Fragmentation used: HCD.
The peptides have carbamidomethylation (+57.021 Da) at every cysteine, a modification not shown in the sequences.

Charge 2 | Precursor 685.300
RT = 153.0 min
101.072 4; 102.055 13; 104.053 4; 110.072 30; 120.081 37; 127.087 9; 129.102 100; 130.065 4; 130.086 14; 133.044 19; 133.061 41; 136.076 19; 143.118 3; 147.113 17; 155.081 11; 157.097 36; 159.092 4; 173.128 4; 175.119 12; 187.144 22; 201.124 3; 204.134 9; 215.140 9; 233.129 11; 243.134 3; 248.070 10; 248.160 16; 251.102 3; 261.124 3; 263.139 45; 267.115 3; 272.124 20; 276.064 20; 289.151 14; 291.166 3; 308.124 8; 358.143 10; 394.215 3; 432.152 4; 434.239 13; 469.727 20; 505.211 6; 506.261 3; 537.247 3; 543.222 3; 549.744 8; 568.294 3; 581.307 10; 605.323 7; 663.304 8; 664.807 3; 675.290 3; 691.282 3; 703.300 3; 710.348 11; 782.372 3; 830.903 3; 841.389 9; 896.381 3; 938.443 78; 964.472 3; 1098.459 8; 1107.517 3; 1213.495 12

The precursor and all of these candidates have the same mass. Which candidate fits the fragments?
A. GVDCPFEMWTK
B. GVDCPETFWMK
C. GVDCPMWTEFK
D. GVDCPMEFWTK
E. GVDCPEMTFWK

D, peptide GVDCPMEFWTK.

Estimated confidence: very strong
Assignments: 147.113 -> y1, 248.160 -> y2, 434.239 -> y3, 581.307 -> y4, 710.348 -> y5, 841.389 -> y6, 938.443 -> y7, 469.727 -> y7(2+), 1098.459 -> y8, 549.744 -> y8(2+), 1213.495 -> y9, 157.097 -> b2, 272.124 -> b3, 432.152 -> b4, 130.086 -> y1-17, 129.102 -> a2, 248.070 -> DC-28 internal, 276.064 -> DC internal, 358.143 -> PME internal, 505.211 -> PMEF internal, 102.055 -> Imm-E, 104.053 -> Imm-M, 120.081 -> Imm-F, 133.044 -> Imm-C(cam), 159.092 -> Imm-W